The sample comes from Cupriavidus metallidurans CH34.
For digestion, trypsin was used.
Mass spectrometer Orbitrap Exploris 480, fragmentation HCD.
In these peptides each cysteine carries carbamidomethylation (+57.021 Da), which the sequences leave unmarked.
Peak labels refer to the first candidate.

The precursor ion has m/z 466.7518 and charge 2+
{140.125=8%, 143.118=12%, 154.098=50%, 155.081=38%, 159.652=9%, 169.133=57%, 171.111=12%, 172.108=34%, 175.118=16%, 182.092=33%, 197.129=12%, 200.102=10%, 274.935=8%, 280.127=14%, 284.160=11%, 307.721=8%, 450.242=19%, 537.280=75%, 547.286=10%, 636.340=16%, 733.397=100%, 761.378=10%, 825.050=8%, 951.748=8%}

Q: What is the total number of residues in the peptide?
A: Peptide length = 9 residues.

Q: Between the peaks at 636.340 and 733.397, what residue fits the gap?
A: A gap of 97.057 fits proline (P), residue mass 97.053.

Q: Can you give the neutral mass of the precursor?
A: 931.489 Da, the result of (m/z minus 1.00728) times 2.

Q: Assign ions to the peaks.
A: y1 +R at 175.118; y4 +GFA at 450.242; y5 +S at 537.280; y6 +V at 636.340; y7 +P at 733.397; b2 +QA at 200.102; b2-H2O at 182.092; b3-NH3 at 280.127; a2 at 172.108; internal PV-CO at 169.133; internal PV at 197.129; internal PVS at 284.160

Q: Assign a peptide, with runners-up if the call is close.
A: QAPVSGFAR (confident)